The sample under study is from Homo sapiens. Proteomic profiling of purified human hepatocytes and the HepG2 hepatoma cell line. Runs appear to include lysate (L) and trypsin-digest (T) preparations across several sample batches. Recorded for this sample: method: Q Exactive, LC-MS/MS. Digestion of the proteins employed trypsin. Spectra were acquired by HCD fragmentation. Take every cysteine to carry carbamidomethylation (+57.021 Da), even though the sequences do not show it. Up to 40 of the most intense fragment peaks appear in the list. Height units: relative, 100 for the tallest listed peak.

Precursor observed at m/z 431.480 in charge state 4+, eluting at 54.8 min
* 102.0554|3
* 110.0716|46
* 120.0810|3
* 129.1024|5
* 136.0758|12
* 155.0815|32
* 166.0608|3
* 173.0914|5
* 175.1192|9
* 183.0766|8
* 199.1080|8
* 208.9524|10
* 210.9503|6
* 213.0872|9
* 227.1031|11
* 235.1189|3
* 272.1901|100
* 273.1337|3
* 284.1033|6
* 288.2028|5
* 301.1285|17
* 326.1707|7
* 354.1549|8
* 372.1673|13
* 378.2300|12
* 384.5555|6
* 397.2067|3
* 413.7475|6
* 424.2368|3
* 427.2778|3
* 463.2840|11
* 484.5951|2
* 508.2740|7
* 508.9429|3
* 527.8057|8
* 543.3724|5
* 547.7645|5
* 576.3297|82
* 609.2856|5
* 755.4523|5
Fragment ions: y1 175.1192 | y2 288.2028 | y4 543.3724 | y4^2 272.1901 | y6 755.4523 | y6^2 378.2300 | y7^2 413.7475 | y8^2 463.2840 | y9^2 527.8057 | y10^2 576.3297 | y10^3 384.5555 | y12^3 484.5951 | y13^3 508.2740 | y3-NH3 427.2778 | b2-H2O 183.0766 | a1 102.0554 | a2 173.0914 | int(PE-CO) 199.1080 | int(PD) 213.0872 | int(PE) 227.1031 | int(HP) 235.1189 | int(YH-CO) 273.1337 | int(YH) 301.1285 | int(PEV) 326.1707 | int(AYH) 372.1673 | int(PEVA) 397.2067 | int(PEVAPD) 609.2856 | Imm-H 110.0716 | Imm-Y 136.0758
Best match: EAAYHPEVAPDVRLR (99%)
Modified residues: none | Molecular formula: C76H119N23O23 | Backbone bonds with an ion: 10 of 14 | Order taken from the database: E1-A2, Y4-H5, P10-D11, V12-R13